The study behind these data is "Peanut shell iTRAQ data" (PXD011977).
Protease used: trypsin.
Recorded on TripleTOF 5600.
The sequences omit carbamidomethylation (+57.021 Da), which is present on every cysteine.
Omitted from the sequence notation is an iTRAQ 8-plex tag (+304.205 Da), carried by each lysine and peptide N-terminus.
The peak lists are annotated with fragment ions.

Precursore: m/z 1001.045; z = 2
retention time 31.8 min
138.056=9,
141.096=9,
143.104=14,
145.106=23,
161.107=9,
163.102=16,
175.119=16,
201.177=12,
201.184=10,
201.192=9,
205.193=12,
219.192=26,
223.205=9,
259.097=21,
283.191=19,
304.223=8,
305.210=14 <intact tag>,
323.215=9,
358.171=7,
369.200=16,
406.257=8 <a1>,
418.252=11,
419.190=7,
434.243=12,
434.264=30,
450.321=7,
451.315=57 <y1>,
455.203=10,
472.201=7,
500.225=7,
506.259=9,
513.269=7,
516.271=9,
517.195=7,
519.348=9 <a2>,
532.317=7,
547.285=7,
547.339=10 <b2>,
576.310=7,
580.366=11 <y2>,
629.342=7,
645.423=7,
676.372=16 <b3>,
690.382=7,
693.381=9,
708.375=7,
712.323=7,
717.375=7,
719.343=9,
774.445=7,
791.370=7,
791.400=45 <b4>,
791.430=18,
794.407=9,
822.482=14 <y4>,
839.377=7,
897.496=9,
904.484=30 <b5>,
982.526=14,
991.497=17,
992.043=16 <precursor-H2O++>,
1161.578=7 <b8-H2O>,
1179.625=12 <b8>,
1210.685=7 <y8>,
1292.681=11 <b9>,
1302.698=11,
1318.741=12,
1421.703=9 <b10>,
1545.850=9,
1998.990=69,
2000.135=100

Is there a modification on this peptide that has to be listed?
Nope.

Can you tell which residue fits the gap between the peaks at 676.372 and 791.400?
gap=115.028; residue=aspartate (D); residue mass=115.027

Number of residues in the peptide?
The peptide has 12 residues.

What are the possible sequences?
ELEDLSSTLEEK, firm